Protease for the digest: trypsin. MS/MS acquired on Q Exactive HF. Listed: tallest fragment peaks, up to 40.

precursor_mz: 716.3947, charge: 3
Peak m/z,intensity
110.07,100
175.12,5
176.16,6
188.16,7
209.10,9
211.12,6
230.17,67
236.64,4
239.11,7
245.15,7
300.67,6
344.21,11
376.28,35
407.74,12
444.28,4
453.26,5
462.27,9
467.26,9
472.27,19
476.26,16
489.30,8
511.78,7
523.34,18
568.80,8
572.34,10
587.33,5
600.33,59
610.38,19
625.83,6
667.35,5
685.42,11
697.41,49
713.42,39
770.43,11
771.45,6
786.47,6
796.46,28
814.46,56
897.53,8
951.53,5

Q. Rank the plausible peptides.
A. (tmt)-NQQITHANNTVSSFK(tmt) (prob. 0.99)

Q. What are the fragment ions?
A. 376.28 y1, 523.34 y2, 610.38 y3, 697.41 y4, 897.53 y6, 344.21 b1, 472.27 b2, 600.33 b3, 713.42 b4, 814.46 b5, 951.53 b6, 476.26 b6++, 511.78 b7++, 568.80 b8++, 625.83 b9++, 796.46 b5-H2O, 467.26 b6-H2O++, 444.28 a2, 572.34 a3, 685.42 a4, 786.47 a5, 209.10 internal HA, 211.12 internal TH-CO, 239.11 internal TH, 110.07 H immonium, 230.17 tag ion

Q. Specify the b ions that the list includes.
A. b1, b2, b3, b4, b5, b6, b7, b8 and b9.